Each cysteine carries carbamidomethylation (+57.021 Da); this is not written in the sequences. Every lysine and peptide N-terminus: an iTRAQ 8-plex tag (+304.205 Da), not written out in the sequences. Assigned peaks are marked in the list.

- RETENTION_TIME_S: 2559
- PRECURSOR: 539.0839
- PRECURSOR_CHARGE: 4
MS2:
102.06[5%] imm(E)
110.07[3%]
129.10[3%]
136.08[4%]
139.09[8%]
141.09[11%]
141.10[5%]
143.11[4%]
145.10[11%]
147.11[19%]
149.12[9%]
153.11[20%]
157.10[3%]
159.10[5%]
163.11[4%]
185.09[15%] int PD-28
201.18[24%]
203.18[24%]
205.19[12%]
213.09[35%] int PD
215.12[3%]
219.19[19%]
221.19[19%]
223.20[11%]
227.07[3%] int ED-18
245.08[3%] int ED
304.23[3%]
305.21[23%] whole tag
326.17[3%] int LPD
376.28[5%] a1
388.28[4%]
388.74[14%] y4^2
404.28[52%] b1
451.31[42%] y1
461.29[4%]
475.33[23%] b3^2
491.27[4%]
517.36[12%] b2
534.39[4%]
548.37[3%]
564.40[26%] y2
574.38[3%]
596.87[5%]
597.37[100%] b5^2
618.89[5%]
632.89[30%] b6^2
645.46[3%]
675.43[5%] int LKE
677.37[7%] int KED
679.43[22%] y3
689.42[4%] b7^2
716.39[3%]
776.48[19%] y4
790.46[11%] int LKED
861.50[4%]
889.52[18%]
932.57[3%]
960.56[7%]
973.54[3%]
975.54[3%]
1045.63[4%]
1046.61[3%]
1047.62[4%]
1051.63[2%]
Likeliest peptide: VLKEDALPDLK
How sure: firm
Calculated mass: 2152.3235 Da
Precursor mass error: -7.9 ppm
Order not shown by the fragments: E4-D5

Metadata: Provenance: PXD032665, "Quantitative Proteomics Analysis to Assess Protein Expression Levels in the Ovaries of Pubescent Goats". Taxon: Capra hircus. Experimental condition: strain: Anhui white goat; material: ovary; itraq mix: prepubertal and pubertal ovaries. Proteolytic enzyme: trypsin. The instrument was Q Exactive HF.